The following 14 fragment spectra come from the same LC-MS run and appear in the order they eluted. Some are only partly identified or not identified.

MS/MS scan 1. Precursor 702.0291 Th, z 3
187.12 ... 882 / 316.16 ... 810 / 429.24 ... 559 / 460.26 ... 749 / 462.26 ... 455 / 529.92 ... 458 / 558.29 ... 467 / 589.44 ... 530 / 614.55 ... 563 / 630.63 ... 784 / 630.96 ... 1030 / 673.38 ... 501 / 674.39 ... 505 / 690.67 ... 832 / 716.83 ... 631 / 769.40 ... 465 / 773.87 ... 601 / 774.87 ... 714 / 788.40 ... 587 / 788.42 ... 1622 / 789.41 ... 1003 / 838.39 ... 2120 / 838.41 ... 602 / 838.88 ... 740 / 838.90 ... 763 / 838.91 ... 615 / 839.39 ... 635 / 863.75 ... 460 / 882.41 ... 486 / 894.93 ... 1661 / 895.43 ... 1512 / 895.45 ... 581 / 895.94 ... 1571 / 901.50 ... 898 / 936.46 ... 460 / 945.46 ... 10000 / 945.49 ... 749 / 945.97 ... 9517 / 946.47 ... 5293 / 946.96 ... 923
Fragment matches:
* 460.26 = y3 +K(gg)AK
* 673.38 = y5 +NV
* 788.42 = y6 +D
* 901.50 = y7 +I
* 838.39 = y14++
* 894.93 = y15++ +L
* 945.46 = y16++ +T
* 630.96 = y16+++
* 316.16 = b3 +TIT
* 429.24 = b4 +L
* 558.29 = b5 +E
* 936.46 = y16-H2O++
* 187.12 = a2
* 789.41 = y6 isotope
What it could be:
1. TITLEVESNDTIDNVK(gg)AK [80%]
2. TITLEVESNDTIDNVKAK(gg) [10%]
Positional isomers that this scan does not fully resolve.

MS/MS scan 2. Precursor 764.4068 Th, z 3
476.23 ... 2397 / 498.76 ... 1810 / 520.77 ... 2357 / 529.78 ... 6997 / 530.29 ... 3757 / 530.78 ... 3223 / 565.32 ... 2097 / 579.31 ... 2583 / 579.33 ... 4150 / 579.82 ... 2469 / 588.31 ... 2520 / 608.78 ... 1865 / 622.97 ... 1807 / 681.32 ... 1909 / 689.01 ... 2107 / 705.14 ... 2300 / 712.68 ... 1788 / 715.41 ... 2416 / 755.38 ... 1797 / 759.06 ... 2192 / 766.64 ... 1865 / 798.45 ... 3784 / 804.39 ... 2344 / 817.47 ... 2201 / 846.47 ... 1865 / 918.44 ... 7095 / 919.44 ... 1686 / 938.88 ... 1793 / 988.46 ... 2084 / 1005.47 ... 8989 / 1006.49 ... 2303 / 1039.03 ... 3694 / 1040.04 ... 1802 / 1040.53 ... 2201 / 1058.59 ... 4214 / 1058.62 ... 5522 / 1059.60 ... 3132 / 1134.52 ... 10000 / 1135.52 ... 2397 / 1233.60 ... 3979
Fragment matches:
* 588.31 = y5
* 804.39 = y7 +DT
* 918.44 = y8 +N
* 1005.47 = y9 +S
* 1134.52 = y10 +E
* 1233.60 = y11 +V
* 1039.03 = y19++
* 715.41 = b7
* 1058.62 = b10 +TLE
* 529.78 = b10++
* 579.33 = b11++ +V
* 798.45 = b8-H2O
* 520.77 = b10-H2O++
* 988.46 = y18++ or y9-NH3
* 919.44 = y8 isotope
* 1006.49 = y9 isotope
* 1059.60 = b10 isotope
* 1135.52 = y10 isotope
What it could be:
1. TLTGKTITLEVESNDTIDNVK [99%]
Elemental formula: C97H167N25O38
Calculated monoisotopic mass: 2290.1904 Da
Intensity explained: 60%

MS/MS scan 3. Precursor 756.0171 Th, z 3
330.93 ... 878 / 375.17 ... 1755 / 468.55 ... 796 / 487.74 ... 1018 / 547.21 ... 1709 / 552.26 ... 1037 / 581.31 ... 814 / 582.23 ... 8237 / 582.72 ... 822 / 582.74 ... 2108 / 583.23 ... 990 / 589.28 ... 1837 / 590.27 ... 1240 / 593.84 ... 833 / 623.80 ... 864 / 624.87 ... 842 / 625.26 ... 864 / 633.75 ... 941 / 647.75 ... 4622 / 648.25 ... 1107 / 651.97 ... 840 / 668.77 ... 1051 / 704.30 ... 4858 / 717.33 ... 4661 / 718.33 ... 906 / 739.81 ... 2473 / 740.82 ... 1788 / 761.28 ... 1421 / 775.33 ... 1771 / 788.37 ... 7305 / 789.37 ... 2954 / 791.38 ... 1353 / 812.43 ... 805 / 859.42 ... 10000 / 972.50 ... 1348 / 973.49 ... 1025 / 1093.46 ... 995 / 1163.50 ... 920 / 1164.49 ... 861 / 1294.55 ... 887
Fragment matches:
* 375.17 = y3 +AER
* 589.28 = y5 +DV
* 717.33 = y6 +Q
* 788.37 = y7 +A
* 859.42 = y8 +A
* 972.50 = y9 +L
* 552.26 = y10++ +M
* 623.80 = y12++ +AA
* 761.28 = b7
* 547.21 = b10++ +PYA
* 1163.50 = b11 +A
* 582.23 = b11++
* 1294.55 = b12 +M
* 647.75 = b12++
* 704.30 = b13++ +L
* 739.81 = b14++ +A
* 775.33 = b15++ +A
* 718.33 = y6 isotope
* 789.37 = y7 isotope
* 973.49 = y9 isotope
What it could be:
1. ADRDESSPYAAMLAAQDVAER [99%]
Elemental formula: C93H148N28O36S
Calculated monoisotopic mass: 2265.0332 Da
Intensity explained: 74%

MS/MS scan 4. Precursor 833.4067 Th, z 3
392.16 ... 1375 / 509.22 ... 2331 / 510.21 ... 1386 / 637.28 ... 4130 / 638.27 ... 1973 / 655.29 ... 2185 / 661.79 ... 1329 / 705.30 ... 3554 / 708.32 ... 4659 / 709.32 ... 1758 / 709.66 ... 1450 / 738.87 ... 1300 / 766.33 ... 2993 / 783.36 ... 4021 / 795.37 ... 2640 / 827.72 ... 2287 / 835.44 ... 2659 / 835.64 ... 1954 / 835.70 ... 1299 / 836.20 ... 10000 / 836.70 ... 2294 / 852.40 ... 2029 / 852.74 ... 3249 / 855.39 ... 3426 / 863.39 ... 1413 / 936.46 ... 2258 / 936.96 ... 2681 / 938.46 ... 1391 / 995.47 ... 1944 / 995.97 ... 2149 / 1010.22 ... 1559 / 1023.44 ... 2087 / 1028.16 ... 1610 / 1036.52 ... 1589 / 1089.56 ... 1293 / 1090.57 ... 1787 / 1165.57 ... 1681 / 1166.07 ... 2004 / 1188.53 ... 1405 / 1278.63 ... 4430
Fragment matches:
* 637.28 = y5
* 708.32 = y6 +A
* 1023.44 = y9 +EDA
* 661.79 = y11++ +GK(gg)
* 705.30 = y12++ +S
* 995.97 = y17++
* 509.22 = b4
* 863.39 = b7 +PEQ
* 1089.56 = b9 +LI
* 738.87 = b12++ +SGK(gg)
* 392.16 = y3-NH3
* 1036.52 = b18-H2O++
* 835.44 = a7
* 827.72 = prec-H2O+++
* 638.27 = y5 isotope
* 709.32 = y6 isotope
What it could be:
1. (pyro)-QLFHPEQLISGK(gg)EDAANNYAR [90%]
Elemental formula: C109H164N32O36
Calculated monoisotopic mass: 2497.1986 Da
Intensity explained: 37%

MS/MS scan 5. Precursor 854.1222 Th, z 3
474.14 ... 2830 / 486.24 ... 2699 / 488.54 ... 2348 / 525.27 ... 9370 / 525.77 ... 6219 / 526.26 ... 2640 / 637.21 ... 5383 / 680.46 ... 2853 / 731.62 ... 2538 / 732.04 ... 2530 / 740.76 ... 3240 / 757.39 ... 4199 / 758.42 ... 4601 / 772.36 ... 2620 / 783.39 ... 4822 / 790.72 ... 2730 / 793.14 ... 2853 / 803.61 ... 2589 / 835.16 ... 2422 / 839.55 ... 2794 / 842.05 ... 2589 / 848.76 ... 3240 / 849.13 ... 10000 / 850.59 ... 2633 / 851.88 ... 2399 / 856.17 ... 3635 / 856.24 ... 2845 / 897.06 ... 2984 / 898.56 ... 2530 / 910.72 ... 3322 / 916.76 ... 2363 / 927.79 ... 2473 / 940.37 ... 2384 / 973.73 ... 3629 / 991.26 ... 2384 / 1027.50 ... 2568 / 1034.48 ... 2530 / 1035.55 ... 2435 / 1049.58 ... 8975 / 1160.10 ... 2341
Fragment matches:
* 758.42 = y8
* 1049.58 = y11 +PGH
* 525.27 = y11++
* 849.13 = y17++
* 474.14 = b4
* 637.21 = b5 +Y
What it could be:
1. DGDWYVKPNLPIIPGHEGAGVVVK [60%]

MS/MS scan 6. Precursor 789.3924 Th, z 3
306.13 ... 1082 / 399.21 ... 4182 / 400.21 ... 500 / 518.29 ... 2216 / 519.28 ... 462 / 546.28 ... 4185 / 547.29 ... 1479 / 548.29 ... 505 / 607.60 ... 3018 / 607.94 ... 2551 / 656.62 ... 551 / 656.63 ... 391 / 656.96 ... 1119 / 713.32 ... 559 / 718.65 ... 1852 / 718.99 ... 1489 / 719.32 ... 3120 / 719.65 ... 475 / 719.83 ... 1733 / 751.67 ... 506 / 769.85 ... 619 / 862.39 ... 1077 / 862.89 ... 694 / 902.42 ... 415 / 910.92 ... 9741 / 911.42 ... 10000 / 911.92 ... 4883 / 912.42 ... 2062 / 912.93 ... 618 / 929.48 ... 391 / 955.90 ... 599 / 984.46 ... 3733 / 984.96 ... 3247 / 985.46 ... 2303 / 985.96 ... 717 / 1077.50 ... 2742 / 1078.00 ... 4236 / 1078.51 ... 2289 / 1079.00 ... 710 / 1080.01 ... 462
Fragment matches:
* 719.32 = y13++
* 769.85 = y14++ +T
* 862.39 = y16++ +NA
* 910.92 = y17++ +P
* 607.60 = y17+++
* 984.46 = y18++ +F
* 656.96 = y18+++
* 1078.00 = y19++ +W
* 399.21 = b3 +LVW
* 546.28 = b4 +F
* 929.48 = b8
* 518.29 = a4
* 400.21 = b3 isotope
* 547.29 = b4 isotope
What it could be:
1. LVWFPNATPPDHLTGEFPGDR [90%]
Elemental formula: C110H156N28O31
Calculated monoisotopic mass: 2365.1491 Da
Intensity explained: 47%

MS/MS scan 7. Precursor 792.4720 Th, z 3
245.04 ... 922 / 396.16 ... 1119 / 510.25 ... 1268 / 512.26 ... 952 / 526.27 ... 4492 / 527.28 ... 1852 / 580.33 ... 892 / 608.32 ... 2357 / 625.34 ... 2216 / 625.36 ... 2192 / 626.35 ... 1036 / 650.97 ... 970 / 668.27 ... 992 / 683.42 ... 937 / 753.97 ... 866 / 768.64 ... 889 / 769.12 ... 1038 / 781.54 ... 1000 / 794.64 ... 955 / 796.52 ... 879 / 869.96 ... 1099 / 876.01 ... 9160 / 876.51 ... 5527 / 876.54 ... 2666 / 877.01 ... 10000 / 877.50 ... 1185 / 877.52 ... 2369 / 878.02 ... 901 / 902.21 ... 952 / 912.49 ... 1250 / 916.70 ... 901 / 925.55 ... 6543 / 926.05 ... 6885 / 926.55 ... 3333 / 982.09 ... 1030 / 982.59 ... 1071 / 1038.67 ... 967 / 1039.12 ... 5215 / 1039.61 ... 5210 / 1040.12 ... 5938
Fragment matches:
* 683.42 = y6
* 796.52 = y7 +L
* 876.01 = y18++
* 926.05 = y19++ +V
* 982.59 = y20++ +I
* 1039.12 = y21++ +N
* 769.12 = y24+++ +GAV
* 526.27 = b6
* 625.34 = b7 +V
* 916.70 = y19-H2O++
* 396.16 = b5-NH3
* 608.32 = b7-NH3
* 781.54 = b18-H2O++
* 527.28 = b6 isotope
What it could be:
1. AGAVNIVPTSTGAAKAVALVLPNLK [90%]
Elemental formula: C107H187N29O31
Calculated monoisotopic mass: 2374.3948 Da
Intensity explained: 39%

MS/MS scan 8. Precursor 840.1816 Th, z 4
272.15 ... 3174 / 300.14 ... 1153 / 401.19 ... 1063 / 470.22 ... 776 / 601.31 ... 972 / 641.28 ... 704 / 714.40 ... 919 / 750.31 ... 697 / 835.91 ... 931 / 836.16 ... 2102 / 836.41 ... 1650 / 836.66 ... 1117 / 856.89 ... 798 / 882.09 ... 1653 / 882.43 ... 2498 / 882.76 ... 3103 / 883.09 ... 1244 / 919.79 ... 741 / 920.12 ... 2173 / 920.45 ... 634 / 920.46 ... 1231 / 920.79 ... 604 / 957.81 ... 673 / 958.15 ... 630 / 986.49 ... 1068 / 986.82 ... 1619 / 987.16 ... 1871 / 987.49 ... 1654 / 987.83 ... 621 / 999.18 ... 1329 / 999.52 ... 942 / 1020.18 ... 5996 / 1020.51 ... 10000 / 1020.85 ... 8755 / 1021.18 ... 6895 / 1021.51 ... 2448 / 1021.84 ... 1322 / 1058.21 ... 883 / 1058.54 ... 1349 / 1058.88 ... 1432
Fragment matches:
* 641.28 = y5
* 750.31 = y13++
* 856.89 = y15++ +VL
* 986.49 = y17++ +FI
* 882.43 = y23+++
* 920.12 = y24+++ +L
* 957.81 = y25+++ +L
* 1020.51 = y27+++ +TS
* 1058.21 = y28+++ +I
* 300.14 = b2 +WI
* 401.19 = b3 +T
* 601.31 = b5 +SL
* 714.40 = b6 +L
* 999.52 = y8-NH3
* 470.22 = b4-H2O
* 272.15 = a2
* 835.91 = prec-H2O++++
What it could be:
1. WITSLLPSRQFGFIVLTTSHGIM(ox)DHEEAR [90%]
Elemental formula: C151H233N41O44S
Calculated monoisotopic mass: 3356.6976 Da
Intensity explained: 37%

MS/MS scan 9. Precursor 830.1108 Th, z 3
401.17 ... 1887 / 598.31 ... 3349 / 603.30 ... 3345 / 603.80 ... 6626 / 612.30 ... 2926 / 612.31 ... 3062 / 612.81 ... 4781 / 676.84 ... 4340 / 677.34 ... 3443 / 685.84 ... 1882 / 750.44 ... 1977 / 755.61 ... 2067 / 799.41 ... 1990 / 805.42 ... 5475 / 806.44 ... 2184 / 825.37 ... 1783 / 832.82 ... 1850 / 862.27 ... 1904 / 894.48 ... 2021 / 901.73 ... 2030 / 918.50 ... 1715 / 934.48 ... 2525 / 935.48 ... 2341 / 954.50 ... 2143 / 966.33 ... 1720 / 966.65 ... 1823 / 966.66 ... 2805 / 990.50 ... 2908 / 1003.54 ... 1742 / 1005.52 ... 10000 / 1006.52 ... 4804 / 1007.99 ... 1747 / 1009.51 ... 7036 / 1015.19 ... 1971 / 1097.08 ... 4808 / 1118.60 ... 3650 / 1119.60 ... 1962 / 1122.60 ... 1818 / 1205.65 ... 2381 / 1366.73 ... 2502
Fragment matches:
* 805.42 = y6
* 934.48 = y7 +E
* 1005.52 = y8 +A
* 1118.60 = y9 +L
* 1366.73 = y11 +TF
* 598.31 = y15+++
* 990.50 = y17++ +VS
* 894.48 = b9
* 1009.51 = b10 +D
* 1122.60 = b11 +L
* 612.81 = b12++ +T
* 685.84 = b13++ +F
* 1205.65 = b12-H2O
* 603.30 = b12-H2O++
* 676.84 = b13-H2O++
* 954.50 = b17-H2O++
* 806.44 = y6 isotope
* 1006.52 = y8 isotope
* 1119.60 = y9 isotope
What it could be:
1. VPTPDVSVVDLTFLAEK(gg)DTSIK [90%]
Elemental formula: C111H182N26O38
Calculated monoisotopic mass: 2487.3108 Da
Intensity explained: 57%

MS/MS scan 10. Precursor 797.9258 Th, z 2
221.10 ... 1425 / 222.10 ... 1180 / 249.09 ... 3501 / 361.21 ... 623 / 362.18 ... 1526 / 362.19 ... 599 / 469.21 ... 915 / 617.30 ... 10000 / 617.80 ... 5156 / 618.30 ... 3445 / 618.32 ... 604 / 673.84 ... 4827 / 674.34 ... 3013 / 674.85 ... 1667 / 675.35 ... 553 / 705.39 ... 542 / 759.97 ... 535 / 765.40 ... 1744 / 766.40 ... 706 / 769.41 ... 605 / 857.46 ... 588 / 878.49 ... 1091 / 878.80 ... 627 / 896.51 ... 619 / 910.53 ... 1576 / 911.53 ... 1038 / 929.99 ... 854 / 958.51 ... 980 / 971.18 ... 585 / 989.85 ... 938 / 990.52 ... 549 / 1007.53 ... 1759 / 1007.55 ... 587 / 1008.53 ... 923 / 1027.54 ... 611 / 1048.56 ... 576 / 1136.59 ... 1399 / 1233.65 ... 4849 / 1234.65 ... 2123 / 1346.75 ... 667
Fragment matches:
* 361.21 = y3 +LTK
* 765.40 = y7
* 878.49 = y8 +I
* 1007.53 = y9 +E
* 1136.59 = y10 +E
* 1233.65 = y11 +P
* 617.30 = y11++
* 1346.75 = y12 +L
* 673.84 = y12++
* 249.09 = b2 +TF
* 362.18 = b3 +L
* 990.52 = y9-NH3
* 221.10 = a2
* 766.40 = y7 isotope
What it could be:
1. TFLPEEISSMVLTK [99%]
Elemental formula: C72H119N15O23S
Calculated monoisotopic mass: 1593.8324 Da
Intensity explained: 52%

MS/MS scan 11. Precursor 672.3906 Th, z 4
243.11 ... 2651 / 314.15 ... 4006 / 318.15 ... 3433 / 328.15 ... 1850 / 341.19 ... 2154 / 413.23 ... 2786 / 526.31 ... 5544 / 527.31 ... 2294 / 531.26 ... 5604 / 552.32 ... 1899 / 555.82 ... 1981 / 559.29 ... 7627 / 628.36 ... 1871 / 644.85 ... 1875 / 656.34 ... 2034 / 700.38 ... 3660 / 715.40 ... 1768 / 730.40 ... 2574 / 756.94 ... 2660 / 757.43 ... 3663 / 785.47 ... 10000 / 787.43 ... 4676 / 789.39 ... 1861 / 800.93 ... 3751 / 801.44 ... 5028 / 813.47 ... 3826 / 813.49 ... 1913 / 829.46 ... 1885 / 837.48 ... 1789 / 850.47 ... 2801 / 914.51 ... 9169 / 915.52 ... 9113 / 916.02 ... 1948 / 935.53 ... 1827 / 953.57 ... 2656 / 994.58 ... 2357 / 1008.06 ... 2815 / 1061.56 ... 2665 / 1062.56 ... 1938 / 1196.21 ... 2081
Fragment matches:
* 559.29 = y5
* 785.47 = y7 +LI
* 914.51 = y8 +E
* 1061.56 = y9 +M(ox)
* 531.26 = y9++
* 644.85 = y11++ +LI
* 837.48 = y15++
* 243.11 = b3 +GGK
* 413.23 = b5 +IG
* 526.31 = b6 +L
* 730.40 = b8 +FG
* 787.43 = b9 +G
* 700.38 = b16++
* 757.43 = b17++ +L
* 813.47 = b18++ +I
* 314.15 = y3-NH3
* 656.34 = b7-NH3
* 1008.06 = b21++ or y20++
* 527.31 = b6 isotope
* 1062.56 = y9 isotope
What it could be:
1. GGKIGLFGGAGVGKTVLIM(ox)ELINNIAK [99%]
Elemental formula: C121H208N32O34S
Calculated monoisotopic mass: 2685.5251 Da
Intensity explained: 60%

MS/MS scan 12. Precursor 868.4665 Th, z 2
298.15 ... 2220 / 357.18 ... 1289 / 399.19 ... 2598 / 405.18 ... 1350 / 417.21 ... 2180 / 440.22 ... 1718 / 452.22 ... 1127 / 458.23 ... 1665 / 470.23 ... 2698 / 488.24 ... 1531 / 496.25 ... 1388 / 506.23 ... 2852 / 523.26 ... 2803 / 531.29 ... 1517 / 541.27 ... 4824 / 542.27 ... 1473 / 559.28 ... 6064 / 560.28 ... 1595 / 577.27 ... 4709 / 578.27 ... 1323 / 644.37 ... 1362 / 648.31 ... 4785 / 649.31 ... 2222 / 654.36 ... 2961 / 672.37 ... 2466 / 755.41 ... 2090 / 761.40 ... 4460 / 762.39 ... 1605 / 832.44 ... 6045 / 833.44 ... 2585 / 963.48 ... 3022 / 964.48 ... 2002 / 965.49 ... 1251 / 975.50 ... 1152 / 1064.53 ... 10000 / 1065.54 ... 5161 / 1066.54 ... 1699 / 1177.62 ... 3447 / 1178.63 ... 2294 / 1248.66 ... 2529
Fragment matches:
* 405.18 = y4
* 506.23 = y5 +T
* 577.27 = y6 +A
* 648.31 = y7 +A
* 761.40 = y8 +L
* 832.44 = y9 +A
* 963.48 = y10 +M
* 1064.53 = y11 +T
* 1177.62 = y12 +I
* 1248.66 = y13 +A
* 417.21 = b4
* 488.24 = b5 +A
* 559.28 = b6 +A
* 672.37 = b7 +I
* 975.50 = b10 +TMA
* 298.15 = b3-H2O
* 399.19 = b4-H2O
* 470.23 = b5-H2O
* 541.27 = b6-H2O
* 654.36 = b7-H2O
* 755.41 = b8-H2O
* 531.29 = a6
* 644.37 = a7
* 542.27 = b6-H2O isotope
* 578.27 = y6 isotope
* 649.31 = y7 isotope
* 762.39 = y8 isotope
* 833.44 = y9 isotope
* 964.48 = y10 isotope
* 1065.54 = y11 isotope
* 1178.63 = y12 isotope
What it could be:
1. TTLTAAITMALAATGNSK [99%]
Elemental formula: C73H130N20O26S
Calculated monoisotopic mass: 1734.9186 Da
Intensity explained: 87%

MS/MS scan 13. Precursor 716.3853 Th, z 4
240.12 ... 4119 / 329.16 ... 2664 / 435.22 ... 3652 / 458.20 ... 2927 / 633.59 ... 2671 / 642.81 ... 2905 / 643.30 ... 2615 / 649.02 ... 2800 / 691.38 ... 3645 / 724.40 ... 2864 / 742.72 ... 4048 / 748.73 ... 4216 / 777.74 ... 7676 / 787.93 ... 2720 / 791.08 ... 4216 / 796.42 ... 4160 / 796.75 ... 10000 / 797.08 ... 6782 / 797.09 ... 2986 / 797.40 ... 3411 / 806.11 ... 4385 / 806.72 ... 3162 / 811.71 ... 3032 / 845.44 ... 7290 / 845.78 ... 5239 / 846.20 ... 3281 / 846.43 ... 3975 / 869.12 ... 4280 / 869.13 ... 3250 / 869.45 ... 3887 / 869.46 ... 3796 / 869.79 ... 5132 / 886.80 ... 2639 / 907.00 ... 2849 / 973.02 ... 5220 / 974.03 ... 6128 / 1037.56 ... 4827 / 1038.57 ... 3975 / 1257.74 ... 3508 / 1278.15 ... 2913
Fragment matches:
* 796.42 = y6
* 973.02 = y16++
* 649.02 = y16+++
* 1037.56 = y17++ +Q
* 748.73 = y19+++ +GL
* 777.74 = y20+++ +S
* 845.78 = y22+++ +FG
* 869.45 = y23+++ +A
* 329.16 = b4
* 240.12 = b3-H2O
* 458.20 = b5-H2O
What it could be:
1. GTVAFGSGLQGWAFTLVRFARMYAKK [90%]
Elemental formula: C134H204N36O32S
Calculated monoisotopic mass: 2861.5163 Da
Intensity explained: 29%

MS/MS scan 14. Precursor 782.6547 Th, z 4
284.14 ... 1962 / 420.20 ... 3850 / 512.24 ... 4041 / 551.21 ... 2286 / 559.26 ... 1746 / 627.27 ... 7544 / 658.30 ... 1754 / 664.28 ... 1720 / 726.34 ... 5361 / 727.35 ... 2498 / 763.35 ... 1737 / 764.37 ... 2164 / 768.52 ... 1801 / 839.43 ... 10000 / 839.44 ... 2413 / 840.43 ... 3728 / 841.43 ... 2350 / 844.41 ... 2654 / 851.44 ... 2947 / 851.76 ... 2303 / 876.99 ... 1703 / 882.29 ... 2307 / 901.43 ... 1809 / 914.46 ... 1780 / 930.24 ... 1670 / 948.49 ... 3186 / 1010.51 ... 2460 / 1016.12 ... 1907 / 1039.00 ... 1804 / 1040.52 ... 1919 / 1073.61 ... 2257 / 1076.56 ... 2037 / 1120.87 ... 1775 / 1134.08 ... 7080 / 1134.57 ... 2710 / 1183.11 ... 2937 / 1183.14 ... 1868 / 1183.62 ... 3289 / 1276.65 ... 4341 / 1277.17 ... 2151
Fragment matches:
* 284.14 = y2 +HK
* 512.24 = y4 +PM
* 627.27 = y5 +D
* 726.34 = y6 +V
* 839.43 = y7 +L
* 420.20 = y7++
* 664.28 = y11++
* 948.49 = y15++
* 1076.56 = y18++ +ADA
* 1134.08 = y19++ +N
* 1183.11 = y20++ +V
* 1276.65 = y21++ +W
* 851.44 = y21+++
* 1010.51 = y25+++
* 763.35 = b6
* 901.43 = b15++
* 1039.00 = b17++ +FE
* 559.26 = b5-H2O
* 844.41 = b7-H2O
* 1134.57 = a10
* 727.35 = y6 isotope
What it could be:
1. VLNSYWVNADAIYKYFEVILVDPMHK [99%]
Elemental formula: C149H219N33O39S
Calculated monoisotopic mass: 3126.5889 Da
Intensity explained: 64%

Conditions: Sample source (organism): Euglena gracilis. Euglena gracilis cells were grown aerobically in nitrogen-free medium and then shifted to sealed, dark, non-shaken anaerobic incubation for 2 days, to study metabolic adaptation to anoxia. Global proteome, phosphoproteome and ubiquitome were profiled with three biological replicates per condition; these runs are the ubiquitinome (K-GG enriched) set. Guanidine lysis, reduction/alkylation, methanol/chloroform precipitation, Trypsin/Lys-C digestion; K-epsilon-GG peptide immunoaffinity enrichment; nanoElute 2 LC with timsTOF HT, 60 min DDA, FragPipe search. Protease: trypsin. Fragment tolerance: 0.5 m/z.